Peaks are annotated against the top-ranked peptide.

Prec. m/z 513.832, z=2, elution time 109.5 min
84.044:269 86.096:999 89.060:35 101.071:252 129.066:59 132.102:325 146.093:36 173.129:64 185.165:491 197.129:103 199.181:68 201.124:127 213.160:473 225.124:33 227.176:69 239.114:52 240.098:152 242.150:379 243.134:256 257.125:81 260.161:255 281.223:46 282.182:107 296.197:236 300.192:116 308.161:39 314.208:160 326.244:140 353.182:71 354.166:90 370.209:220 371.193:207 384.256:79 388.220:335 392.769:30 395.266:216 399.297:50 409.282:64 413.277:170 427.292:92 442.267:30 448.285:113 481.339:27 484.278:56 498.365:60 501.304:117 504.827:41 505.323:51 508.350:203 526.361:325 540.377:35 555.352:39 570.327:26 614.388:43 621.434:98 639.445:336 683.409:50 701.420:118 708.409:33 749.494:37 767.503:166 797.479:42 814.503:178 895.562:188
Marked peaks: {"imm(L/I)": 86.10, "a2": 185.17, "b2": 213.16, "y2-H2O": 242.15, "b6": 639.45, "y3": 388.22, "y1": 132.10, "b5": 526.36, "imm(Q-NH3)": 84.04, "y2-NH3": 243.13, "y2": 260.16, "imm(Q)": 101.07, "int. LLS-H2O": 296.20, "y3-H2O": 370.21, "b4-H2O": 395.27, "y3-NH3": 371.19, "b5-H2O": 508.35, "b8": 895.56, "y7": 814.50, "b4": 413.28, "b7": 767.50, "int. LLS": 314.21, "b3": 326.24, "int. LS": 201.12, "y6": 701.42, "y4": 501.30, "b6-H2O": 621.43, "int. LLSL": 427.29, "int. QQ": 257.13, "int. LL": 227.18, "int. LL-CO": 199.18, "int. LS-CO": 173.13, "a5": 498.37, "y4-NH3": 484.28, "precursor-NH3++": 505.32, "y6-H2O": 683.41, "y5": 614.39, "y7-NH3": 797.48, "precursor-H2O++": 504.83, "b7-H2O": 749.49, "int. SLIQ": 442.27}
Matches: {"VLLSLIQQL": "99%"}
Modifications: none; Chemical formula: C48H87N11O13; Monoisotopic mass: 1025.6485 Da; Bond coverage: 7 of 8; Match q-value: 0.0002; Protein: Enhancer of mRNA-decapping protein 4 (EDC4, Q6P2E9); Protein positions: 1317-1325

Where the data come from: Source organism: Homo sapiens. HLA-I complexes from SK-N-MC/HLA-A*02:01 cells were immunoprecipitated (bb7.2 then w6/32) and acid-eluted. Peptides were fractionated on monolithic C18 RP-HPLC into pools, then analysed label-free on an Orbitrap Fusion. Sample details: run type: fraction series; strain: SK-N-MC expressing HLA-A*02:01; material: cells; health: Ewing sarcoma; treatment: interferon gamma; dose: 100 IU/mL; time: 24 h; extract: HLA class I peptides (bb7.2 immunoprecipitation); fraction: 3. The peptides went into the measurement without being digested by a protease. How were the spectra acquired? On Orbitrap Fusion, using HCD.